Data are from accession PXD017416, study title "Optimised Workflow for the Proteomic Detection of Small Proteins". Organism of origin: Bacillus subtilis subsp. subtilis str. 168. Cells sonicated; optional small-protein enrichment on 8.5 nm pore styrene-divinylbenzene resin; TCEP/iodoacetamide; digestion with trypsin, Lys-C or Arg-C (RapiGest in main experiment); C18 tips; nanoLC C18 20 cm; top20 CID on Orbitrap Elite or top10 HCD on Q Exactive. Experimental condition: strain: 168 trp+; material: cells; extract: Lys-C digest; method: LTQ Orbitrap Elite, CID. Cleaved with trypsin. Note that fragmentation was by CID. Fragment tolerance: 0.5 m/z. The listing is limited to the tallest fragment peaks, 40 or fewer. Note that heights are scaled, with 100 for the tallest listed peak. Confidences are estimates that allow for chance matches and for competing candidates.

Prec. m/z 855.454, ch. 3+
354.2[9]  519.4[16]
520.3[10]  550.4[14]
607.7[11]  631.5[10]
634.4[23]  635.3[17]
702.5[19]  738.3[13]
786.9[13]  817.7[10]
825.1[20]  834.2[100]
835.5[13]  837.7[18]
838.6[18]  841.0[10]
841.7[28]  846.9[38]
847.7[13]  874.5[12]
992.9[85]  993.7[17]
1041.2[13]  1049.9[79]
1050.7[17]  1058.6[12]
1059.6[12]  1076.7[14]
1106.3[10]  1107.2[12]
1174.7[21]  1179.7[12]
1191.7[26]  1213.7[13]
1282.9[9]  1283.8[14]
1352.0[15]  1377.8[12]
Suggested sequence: (carb)-YFINPTGRFVIGGPQGDAGLTGRK
Posterior probability: 40%
Neutral mass: 2563.340 Da
Explained peaks: 354.2 is b2; 550.4 is y11²⁺; 607.7 is y13²⁺; 631.5 is y6; 702.5 is y7; 786.9 is y16²⁺ or y23³⁺; 817.7 is y8; 874.5 is y9; 992.9 is y20²⁺; 1049.9 is y21²⁺; 1106.3 is y22²⁺; 1179.7 is y23²⁺; 1213.7 is y13; 1352.0 is b11